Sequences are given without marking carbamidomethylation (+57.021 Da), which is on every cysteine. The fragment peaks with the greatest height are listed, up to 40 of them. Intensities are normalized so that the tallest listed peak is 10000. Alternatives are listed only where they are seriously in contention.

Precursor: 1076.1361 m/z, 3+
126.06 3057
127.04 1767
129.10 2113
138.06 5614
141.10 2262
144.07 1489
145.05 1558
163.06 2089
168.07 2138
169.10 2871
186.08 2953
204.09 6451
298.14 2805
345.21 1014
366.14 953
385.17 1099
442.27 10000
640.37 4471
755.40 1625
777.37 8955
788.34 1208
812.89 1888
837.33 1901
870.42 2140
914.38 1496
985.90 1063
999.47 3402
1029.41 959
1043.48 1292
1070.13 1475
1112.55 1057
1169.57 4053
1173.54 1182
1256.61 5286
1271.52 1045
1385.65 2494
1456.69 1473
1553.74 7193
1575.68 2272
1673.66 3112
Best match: S(+79.97)KENSGTTGSEIDSEAPAESGLEDDPTPPTK (0.25); alternatively SKENS(+79.97)GTTGSEIDSEAPAESGLEDDPTPPTK (0.25); alternatively SKENSGTTGS(+79.97)EIDSEAPAESGLEDDPTPPTK (0.20); alternatively SKENSGT(+79.97)TGSEIDSEAPAESGLEDDPTPPTK (0.05)
Localization is not certain.
Assigned peaks for the first candidate:
mz,ion
129.10,y1-H2O
141.10,internal-AP-CO
169.10,internal-AP
298.14,internal-EAP
345.21,y3
385.17,internal-SEAP
442.27,y4
640.37,y6
755.40,y7
777.37,y15^2
788.34,b16-H3PO4^2
812.89,y16^2
837.33,b16^2
870.42,y8
985.90,b19^2
999.47,y9
1029.41,b20^2
1043.48,prec-H3PO4^3
1070.13,prec-H2O^3
1112.55,y10
1169.57,y11
1173.54,b12-H3PO4
1256.61,y12
1271.52,b12
1385.65,y13
1456.69,y14
1553.74,y15
1575.68,b16-H3PO4
1673.66,b16

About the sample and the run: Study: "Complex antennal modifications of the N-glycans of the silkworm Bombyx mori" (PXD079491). The sample comes from Bombyx mori. Conditions of this sample: extract: HILIC glycopeptide enrichment, trypsin in-solution digest. Cleavage enzyme: trypsin. Measured on Q Exactive HF (HCD).